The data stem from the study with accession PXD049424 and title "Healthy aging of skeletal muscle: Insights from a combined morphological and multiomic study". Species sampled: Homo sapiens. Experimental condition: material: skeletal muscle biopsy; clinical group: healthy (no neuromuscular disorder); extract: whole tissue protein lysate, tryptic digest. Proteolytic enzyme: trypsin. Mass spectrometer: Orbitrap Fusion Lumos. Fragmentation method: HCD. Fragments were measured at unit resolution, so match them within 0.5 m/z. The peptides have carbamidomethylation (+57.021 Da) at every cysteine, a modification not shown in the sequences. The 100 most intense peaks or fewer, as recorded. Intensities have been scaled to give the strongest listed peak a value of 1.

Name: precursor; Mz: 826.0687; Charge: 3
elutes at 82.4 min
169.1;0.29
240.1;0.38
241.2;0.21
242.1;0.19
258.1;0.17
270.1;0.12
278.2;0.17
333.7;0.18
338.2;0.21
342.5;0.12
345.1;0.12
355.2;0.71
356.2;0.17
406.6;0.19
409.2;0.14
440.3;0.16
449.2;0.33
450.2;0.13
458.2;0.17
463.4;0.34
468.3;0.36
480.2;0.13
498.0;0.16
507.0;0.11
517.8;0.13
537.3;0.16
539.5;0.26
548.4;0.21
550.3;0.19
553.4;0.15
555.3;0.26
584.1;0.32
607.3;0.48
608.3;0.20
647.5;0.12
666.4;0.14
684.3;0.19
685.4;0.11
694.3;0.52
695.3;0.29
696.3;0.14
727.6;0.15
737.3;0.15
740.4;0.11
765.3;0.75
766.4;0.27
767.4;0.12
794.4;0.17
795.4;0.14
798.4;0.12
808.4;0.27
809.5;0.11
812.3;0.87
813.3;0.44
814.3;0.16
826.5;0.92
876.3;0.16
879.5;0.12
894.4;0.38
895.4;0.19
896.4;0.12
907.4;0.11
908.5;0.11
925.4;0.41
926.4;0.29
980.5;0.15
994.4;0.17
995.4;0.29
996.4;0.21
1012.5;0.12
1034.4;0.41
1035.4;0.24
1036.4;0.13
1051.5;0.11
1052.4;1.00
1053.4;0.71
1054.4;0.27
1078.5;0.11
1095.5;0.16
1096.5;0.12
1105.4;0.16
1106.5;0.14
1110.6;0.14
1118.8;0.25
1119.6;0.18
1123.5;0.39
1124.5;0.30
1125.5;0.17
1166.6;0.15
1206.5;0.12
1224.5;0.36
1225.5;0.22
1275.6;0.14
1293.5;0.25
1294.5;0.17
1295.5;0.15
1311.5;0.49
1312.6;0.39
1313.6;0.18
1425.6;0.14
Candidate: (fo)-VIPAADLSEQISTAGTEASGTGNMK (favoured)
Peak identities: 278.2 -> y2 | 338.2 -> b3 | 409.2 -> b4 | 449.2 -> y4 | 450.2 -> y4 13C | 480.2 -> b5 | 550.3 -> y5 | 607.3 -> y6 | 608.3 -> y6 13C | 694.3 -> y7 | 695.3 -> y7 13C | 765.3 -> y8 | 766.4 -> y8 13C | 894.4 -> y9 | 895.4 -> y9 13C | 995.4 -> y10 | 996.4 -> y10 13C | 1052.4 -> y11 or b10 | 1118.8 -> y23++ | 1123.5 -> y12 | 1124.5 -> y12 13C | 1224.5 -> y13 | 1225.5 -> y13 13C | 1311.5 -> y14 | 1312.6 -> y14 13C